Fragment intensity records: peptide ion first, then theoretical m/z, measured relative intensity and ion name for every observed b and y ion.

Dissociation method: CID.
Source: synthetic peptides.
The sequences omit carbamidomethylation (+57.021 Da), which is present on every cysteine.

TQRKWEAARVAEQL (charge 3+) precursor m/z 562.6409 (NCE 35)
193.611 1 b(3)^2+
230.114 7 b(2)
257.658 9 b(4)^2+
260.160 20 y(2)
350.698 36 b(5)^2+
358.208 4 y(6)^2+
386.215 10 b(3)
389.203 15 y(3)
415.219 71 b(6)^2+
429.246 11 y(8)^2+
450.738 16 b(7)^2+
460.240 22 y(4)
486.257 24 b(8)^2+
514.310 99 b(4)
586.807 17 y(10)^2+
613.841 49 b(10)^2+
649.360 165 b(11)^2+
700.389 32 b(5)
713.881 415 b(12)^2+
728.905 17 y(12)^2+
777.910 999 b(13)^2+
786.447 60 y(7)
829.432 9 b(6)
857.484 49 y(8)
900.469 2 b(7)
971.506 1 b(8)
986.527 15 y(9)
1172.606 2 y(10)
1226.675 1 b(10)

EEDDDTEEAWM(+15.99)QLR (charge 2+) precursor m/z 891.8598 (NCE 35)
259.092 7 b(2)
288.203 45 y(2)
374.119 4 b(3)
416.262 223 y(3)
475.232 17 y(7)^2+
489.146 16 b(4)
563.297 669 y(4)
590.277 17 y(9)^2+
604.173 52 b(5)
647.790 8 y(10)^2+
705.221 77 b(6)
705.304 77 y(11)^2+
749.376 999 y(5)
762.817 63 y(12)^2+
820.413 747 y(6)
827.339 24 y(13)^2+
834.264 152 b(7)
949.456 602 y(7)
963.306 178 b(8)
1034.343 218 b(9)
1078.499 297 y(8)
1179.546 228 y(9)
1220.423 226 b(10)
1294.573 73 y(10)
1367.458 103 b(11)
1409.600 59 y(11)
1495.517 64 b(12)
1524.627 50 y(12)
1608.601 162 b(13)

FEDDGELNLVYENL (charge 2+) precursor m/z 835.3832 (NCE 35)
246.145 75 y(2)
277.118 12 b(2)
375.187 62 y(3)
392.145 47 b(3)
507.172 36 b(4)
538.251 623 y(4)
564.194 12 b(5)
637.319 306 y(5)
693.236 191 b(6)
750.403 310 y(6)
806.320 476 b(7)
864.446 158 y(7)
920.363 214 b(8)
977.530 260 y(8)
1033.447 378 b(9)
1106.573 29 y(9)
1132.516 999 b(10)
1163.594 32 y(10)
1278.621 88 y(11)
1295.579 185 b(11)
1424.622 142 b(12)
1522.691 21 y(13)
1538.665 24 b(13)

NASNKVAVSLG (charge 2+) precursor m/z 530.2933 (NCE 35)
186.087 88 b(2)
189.123 90 y(2)
258.132 14 b(5)^2+
273.119 15 b(3)
276.155 350 y(3)
337.216 1 y(7)^2+
343.185 5 b(7)^2+
375.224 152 y(4)
387.162 14 b(4)
392.719 50 b(8)^2+
394.237 5 y(8)^2+
436.235 165 b(9)^2+
437.753 16 y(9)^2+
446.261 83 y(5)
473.272 45 y(10)^2+
492.777 847 b(10)^2+
515.257 71 b(5)
545.329 43 y(6)
614.326 104 b(6)
673.424 31 y(7)
685.363 188 b(7)
784.431 999 b(8)
787.467 85 y(8)
871.463 304 b(9)
874.499 269 y(9)

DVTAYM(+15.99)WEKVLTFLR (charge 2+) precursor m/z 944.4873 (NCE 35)
288.203 41 y(2)
316.150 68 b(3)
387.187 79 b(4)
435.271 187 y(3)
503.308 12 y(8)^2+
536.319 428 y(4)
550.251 88 b(5)
596.348 91 y(9)^2+
620.289 12 b(10)^2+
649.403 790 y(5)
669.866 280 y(10)^2+
676.831 17 b(11)^2+
697.286 111 b(6)
727.355 28 b(12)^2+
748.472 643 y(6)
751.397 512 y(11)^2+
786.916 290 y(12)^2+
800.889 48 b(13)^2+
837.440 634 y(13)^2+
857.431 45 b(14)^2+
876.567 870 y(7)
883.365 153 b(7)
886.974 999 y(14)^2+
1005.609 550 y(8)
1012.408 159 b(8)
1140.503 42 b(9)
1191.688 893 y(9)
1239.571 299 b(10)
1338.724 381 y(10)
1352.656 145 b(11)
1453.703 58 b(12)
1501.787 190 y(11)
1572.824 71 y(12)
1600.772 28 b(13)
1673.872 39 y(13)
1713.856 80 b(14)